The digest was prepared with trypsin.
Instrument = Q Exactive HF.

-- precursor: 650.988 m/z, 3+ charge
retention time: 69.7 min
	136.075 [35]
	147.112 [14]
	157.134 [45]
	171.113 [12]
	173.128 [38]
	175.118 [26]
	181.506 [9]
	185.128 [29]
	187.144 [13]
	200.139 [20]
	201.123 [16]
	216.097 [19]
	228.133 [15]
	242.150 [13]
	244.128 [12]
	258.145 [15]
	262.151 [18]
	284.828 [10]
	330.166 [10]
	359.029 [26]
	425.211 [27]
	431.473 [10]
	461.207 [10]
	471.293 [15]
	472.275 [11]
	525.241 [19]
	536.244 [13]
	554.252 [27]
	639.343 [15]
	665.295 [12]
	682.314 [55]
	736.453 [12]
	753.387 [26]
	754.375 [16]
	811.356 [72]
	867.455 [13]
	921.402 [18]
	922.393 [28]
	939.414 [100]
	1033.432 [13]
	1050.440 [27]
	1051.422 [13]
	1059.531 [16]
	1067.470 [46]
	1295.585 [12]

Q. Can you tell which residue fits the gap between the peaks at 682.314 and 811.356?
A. The distance between the peaks is 129.042, which fits the residue mass of glutamate (E), 129.043.

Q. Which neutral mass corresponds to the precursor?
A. Multiplying (m/z − 1.00728) by 3 gives a neutral mass of 1949.942 Da.

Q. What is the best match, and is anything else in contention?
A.
1) ALTNSGINIQQEQEYSR 99%

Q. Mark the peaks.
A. 136.075 (immonium Y), 157.134 (a2+), 171.113 (int(GI)), 175.118 (y1+), 185.128 (b2+), 200.139 (int(IN-CO)), 216.097 (int(TN)), 228.133 (int(IN)), 242.150 (int(IQ)), 258.145 (int(SGI)), 262.151 (y2+), 425.211 (y3+), 461.207 (y7-H2O++), 525.241 (y8-H2O++), 536.244 (y4-H2O+), 554.252 (y4+), 639.343 (b7-H2O+), 665.295 (y5-NH3+), 682.314 (y5+), 753.387 (b8-H2O+), 754.375 (b8-NH3+), 811.356 (y6+), 867.455 (b9-NH3+), 921.402 (y7-H2O+), 922.393 (y7-NH3+), 939.414 (y7+), 1050.440 (y8-NH3+), 1067.470 (y8+)

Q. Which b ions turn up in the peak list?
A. b2.

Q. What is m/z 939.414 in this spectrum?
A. m/z: 939.414 | Ion: y7+ | Description: the last 7 residues (QEQEYSR), charge 1+

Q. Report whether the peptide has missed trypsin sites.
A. None.

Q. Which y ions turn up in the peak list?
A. y1, y2, y3, y4, y5, y6, y7 and y8.